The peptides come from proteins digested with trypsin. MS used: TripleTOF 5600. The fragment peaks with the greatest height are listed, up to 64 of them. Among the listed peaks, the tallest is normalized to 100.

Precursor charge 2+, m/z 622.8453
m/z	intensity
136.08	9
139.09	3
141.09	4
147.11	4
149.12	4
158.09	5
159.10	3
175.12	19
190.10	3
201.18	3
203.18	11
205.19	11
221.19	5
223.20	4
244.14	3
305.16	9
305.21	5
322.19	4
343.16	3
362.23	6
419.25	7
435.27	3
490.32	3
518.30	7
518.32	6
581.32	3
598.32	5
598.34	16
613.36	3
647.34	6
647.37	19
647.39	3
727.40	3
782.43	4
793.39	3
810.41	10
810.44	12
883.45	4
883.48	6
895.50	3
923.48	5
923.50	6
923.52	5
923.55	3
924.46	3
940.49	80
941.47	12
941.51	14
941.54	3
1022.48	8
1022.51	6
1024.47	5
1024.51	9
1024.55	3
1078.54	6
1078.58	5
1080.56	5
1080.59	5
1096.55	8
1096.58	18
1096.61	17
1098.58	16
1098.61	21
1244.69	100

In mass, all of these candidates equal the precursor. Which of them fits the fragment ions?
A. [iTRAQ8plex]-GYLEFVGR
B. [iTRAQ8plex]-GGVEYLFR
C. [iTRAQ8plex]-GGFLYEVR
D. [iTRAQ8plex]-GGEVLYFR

B. Compare the matched b and y ions: 3 for A, 11 for B, 4 for C and 8 for D.

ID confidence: 99%
Peaks accounted for: 175.12 = y(1), 322.19 = y(2), 435.27 = y(3), 598.34 = y(4), 883.48 = y(7), 362.23 = b(1), 419.25 = b(2), 518.32 = b(3), 647.37 = b(4), 810.44 = b(5), 923.52 = b(6), 158.09 = y(1)-NH3, 305.16 = y(2)-NH3, 581.32 = y(4)-NH3, 782.43 = a(5), 1244.69 = precursor, 136.08 = imm(Y), 305.21 = cleaved tag